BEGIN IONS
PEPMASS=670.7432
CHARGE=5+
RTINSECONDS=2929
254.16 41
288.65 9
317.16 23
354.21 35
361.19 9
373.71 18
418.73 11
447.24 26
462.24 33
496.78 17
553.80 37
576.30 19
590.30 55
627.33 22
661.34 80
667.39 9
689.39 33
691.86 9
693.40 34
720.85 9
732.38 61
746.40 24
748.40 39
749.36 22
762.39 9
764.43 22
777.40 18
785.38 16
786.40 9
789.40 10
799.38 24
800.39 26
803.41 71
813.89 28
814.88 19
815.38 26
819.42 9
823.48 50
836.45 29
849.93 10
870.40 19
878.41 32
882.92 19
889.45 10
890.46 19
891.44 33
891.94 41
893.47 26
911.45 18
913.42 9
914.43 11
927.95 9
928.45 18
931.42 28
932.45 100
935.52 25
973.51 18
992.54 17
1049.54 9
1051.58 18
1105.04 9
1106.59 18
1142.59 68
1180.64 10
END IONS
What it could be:
* RPH(+57.02)NAIFVNFEDEEVPKQPLEAAAQTWR, 0.60
Precursor neutral mass: 3348.680 Da
Peak labels: 932.45: y8, 661.34: y5, 803.41: y7, 1142.59: y10, 732.38: y6, 590.30: y4, 254.16: b2, 748.40: y13^2, 553.80: b9^2, 354.21: int. PKQ, 462.24: y3, 878.41: b14^2, 813.89: b13^2, 447.24: b7^2, 893.47: b7, 746.40: b6, 317.16: b5^2, 627.33: b10^2, 749.36: b12^2, 928.45: b15^2+i, 373.71: b6^2, 1106.59: b9, 496.78: b8^2, 992.54: b8, 927.95: b15^2, 361.19: y2, 691.86: b11^2

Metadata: Taxon: Homo sapiens. Conditions of this sample: strain: HEK293T; material: cells; treatment: paclitaxel (mitotic arrest); time: mitosis; medium: DMEM with 10% fetal bovine serum; extract: anti-FLAG immunoprecipitation, in-gel digest. Digestion: trypsin. The mass spectrometer used was Q Exactive HF, with HCD as the fragmentation method.